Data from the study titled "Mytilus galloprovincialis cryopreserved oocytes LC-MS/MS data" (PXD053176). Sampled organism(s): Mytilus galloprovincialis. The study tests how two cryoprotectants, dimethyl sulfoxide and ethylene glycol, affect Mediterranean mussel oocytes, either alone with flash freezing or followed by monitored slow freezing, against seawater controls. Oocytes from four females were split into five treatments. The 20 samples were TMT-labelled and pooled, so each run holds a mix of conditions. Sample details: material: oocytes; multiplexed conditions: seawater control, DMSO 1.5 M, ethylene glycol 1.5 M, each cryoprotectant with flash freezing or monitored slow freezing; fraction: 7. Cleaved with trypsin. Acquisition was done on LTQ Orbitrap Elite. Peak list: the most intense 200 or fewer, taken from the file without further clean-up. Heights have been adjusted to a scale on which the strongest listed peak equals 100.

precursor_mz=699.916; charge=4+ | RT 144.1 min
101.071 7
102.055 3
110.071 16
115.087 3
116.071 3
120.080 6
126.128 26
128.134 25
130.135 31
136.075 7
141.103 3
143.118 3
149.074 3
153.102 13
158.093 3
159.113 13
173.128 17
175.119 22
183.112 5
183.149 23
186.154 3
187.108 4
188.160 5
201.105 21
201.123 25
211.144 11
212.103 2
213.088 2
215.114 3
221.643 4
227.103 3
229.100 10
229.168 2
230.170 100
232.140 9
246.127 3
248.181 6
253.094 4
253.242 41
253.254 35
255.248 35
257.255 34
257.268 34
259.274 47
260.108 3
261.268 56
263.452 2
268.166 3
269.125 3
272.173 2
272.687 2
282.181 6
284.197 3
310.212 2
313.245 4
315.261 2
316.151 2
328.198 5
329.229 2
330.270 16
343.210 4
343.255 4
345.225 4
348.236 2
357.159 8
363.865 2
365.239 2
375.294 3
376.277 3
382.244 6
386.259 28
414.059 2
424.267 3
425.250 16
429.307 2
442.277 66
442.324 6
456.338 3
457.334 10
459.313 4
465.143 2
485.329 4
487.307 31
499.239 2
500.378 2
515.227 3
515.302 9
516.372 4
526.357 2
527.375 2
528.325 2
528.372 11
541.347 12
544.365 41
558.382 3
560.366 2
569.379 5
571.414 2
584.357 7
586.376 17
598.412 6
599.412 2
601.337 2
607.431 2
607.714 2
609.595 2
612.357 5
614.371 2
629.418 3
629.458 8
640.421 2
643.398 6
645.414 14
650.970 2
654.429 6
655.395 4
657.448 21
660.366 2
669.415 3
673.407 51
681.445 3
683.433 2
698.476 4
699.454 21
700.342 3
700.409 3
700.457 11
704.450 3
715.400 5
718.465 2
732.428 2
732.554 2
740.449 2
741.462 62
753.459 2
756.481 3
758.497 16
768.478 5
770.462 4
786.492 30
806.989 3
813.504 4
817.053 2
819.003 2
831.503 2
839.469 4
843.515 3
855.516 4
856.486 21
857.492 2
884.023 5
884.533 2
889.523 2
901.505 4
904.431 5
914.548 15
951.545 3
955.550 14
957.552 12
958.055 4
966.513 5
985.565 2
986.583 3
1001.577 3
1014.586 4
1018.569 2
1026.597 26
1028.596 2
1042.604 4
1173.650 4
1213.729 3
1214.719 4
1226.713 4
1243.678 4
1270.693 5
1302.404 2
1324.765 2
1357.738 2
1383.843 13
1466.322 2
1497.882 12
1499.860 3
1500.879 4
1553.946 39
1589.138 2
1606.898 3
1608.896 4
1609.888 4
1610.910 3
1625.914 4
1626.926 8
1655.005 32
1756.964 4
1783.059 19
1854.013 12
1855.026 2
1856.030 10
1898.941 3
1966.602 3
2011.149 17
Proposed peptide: ISVK[+229.1629]EPMQTGIK[+229.1629]AVDSLVPIGR [very high, 99%]
Mods: a TMT 6/10/11-plex tag on K4 and a TMT 6/10/11-plex tag on K12
Share of listed intensity explained: 50%
Taxon: Mytilus galloprovincialis
Measured neutral mass: 2795.635 Da
Stretches of unproven order: I1-S2, V3-K4, G10-I11
Fragment assignments: whole tag = 230.170; y4 = 442.277; y7 = 741.462; int. SVK[+229.1629]E = 673.407; int. SVK[+229.1629] = 544.365; y13 = 1553.946; y14 = 1655.005; reporter ion = 130.135; b5 = 786.492; y10 = 1026.597; reporter ion = 126.128; b2 = 201.123; reporter ion = 128.134; y1 = 175.119; b4 = 657.448; y8 = 856.486; y15 = 1783.059; y17 = 2011.149; int. VK[+229.1629]E = 586.376; a2 = 173.128; a5 = 758.497; y4-NH3 = 425.250; y9 = 955.550; y11 = 1383.843; y5 = 541.347; y16++ = 957.552; int. GIK[+229.1629] = 528.372; y2 = 232.140; a4 = 629.458; int. PMQ = 357.159; int. K[+229.1629]EP = 584.357; imm. Q = 101.071; int. K[+229.1629]AVD = 643.398; y6 = 654.429; b3-H2O = 282.181; b5-H2O = 768.478; y3-NH3 = 328.198; b2-H2O = 183.112; int. K[+229.1629]EPM = 715.400; b9 = 1243.678; y8-NH3 = 839.469; y3 = 345.225; y16++ isotope = 958.055; y4++ = 221.643; b7 = 1014.586; b19++ = 1226.713; y4-H2O = 424.267; y2-NH3 = 215.114; int. TGIK[+229.1629] = 629.418; imm. E = 102.055; int. PIG = 268.166; int. PMQTG = 515.227; y1-NH3 = 158.093; a7 = 986.583; int. SVK[+229.1629]-H2O = 526.357; int. DSL = 316.151; b4++ = 329.229; y12-NH3++ = 740.449; y14-H2O++ = 819.003; b4-NH3 = 640.421; int. LVP = 310.212; y11-H2O++ = 683.433; b15++ = 1028.596; y8 isotope = 857.492